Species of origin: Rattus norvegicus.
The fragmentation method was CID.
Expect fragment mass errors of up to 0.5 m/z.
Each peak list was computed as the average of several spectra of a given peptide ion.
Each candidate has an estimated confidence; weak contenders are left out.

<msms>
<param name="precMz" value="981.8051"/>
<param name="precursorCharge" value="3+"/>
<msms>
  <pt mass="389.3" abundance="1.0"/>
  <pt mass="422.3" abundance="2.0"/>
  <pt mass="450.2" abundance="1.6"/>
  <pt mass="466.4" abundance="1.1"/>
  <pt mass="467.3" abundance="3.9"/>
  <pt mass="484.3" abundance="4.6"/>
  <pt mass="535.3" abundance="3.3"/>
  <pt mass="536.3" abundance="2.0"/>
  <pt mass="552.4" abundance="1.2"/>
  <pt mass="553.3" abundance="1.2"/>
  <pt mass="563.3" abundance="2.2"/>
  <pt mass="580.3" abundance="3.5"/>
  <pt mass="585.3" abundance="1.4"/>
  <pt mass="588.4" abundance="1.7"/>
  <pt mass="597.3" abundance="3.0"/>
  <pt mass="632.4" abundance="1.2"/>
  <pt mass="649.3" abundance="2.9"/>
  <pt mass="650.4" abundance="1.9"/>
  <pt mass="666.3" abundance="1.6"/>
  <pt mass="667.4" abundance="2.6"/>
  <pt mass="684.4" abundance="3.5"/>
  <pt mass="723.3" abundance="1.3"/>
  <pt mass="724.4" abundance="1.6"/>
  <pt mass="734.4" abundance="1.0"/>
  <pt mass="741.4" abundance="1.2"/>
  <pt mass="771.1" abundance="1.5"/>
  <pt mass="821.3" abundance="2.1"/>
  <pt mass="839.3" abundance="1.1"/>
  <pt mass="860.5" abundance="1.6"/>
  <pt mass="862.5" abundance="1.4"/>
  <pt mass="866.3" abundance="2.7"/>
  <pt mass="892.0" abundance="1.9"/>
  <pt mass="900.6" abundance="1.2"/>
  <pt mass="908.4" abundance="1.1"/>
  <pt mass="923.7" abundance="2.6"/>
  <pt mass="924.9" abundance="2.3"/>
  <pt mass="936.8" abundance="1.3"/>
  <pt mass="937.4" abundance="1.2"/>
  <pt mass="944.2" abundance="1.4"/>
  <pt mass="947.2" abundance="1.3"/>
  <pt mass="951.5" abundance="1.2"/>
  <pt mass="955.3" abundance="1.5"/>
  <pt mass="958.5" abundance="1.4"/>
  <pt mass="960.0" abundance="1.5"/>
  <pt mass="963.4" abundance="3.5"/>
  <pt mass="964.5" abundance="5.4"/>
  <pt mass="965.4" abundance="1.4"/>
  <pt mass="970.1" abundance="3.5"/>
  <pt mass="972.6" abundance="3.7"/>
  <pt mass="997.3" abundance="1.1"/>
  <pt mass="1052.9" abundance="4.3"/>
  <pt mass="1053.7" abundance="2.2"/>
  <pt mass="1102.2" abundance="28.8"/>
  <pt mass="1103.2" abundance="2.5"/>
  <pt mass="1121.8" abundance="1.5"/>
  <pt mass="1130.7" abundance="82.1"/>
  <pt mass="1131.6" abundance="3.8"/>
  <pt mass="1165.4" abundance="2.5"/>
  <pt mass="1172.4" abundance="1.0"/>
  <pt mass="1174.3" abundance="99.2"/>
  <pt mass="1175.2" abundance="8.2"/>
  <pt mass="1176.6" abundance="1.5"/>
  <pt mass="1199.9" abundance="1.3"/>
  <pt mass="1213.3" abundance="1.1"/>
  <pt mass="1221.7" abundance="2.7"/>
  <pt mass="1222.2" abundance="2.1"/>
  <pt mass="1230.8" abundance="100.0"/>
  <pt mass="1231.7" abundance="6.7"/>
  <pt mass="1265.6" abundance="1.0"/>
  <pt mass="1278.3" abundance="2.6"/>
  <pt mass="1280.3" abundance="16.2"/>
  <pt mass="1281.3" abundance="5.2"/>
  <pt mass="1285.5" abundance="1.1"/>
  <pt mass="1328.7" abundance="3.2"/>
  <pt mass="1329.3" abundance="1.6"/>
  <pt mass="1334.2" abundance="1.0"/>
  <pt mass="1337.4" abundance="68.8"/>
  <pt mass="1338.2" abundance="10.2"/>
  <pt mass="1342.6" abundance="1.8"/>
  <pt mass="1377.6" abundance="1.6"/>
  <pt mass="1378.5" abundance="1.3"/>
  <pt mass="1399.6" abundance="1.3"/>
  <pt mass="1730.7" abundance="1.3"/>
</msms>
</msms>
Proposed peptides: {"NGVNVISGPIFDYNYDGLRDTEDEIK": "99%"}
Calculated mass: 2942.3934 Da
Share of listed intensity explained: 74%
Cleavages seen: 8 of 25
Order not fixed by the main ion series: N1-V3, P9-L18, R19-D23, E24-K26
Marked peaks:
* 467.3 = b5-NH3
* 484.3 = b5
* 580.3 = b6-NH3
* 597.3 = b6
* 667.4 = b7-NH3
* 684.4 = b7
* 970.1 = b18²⁺
* 1102.2 = y18²⁺
* 1130.7 = y19²⁺
* 1174.3 = y20²⁺
* 1221.7 = y21-H2O²⁺
* 1230.8 = y21²⁺
* 1278.3 = b23²⁺
* 1280.3 = y22²⁺
* 1337.4 = y23²⁺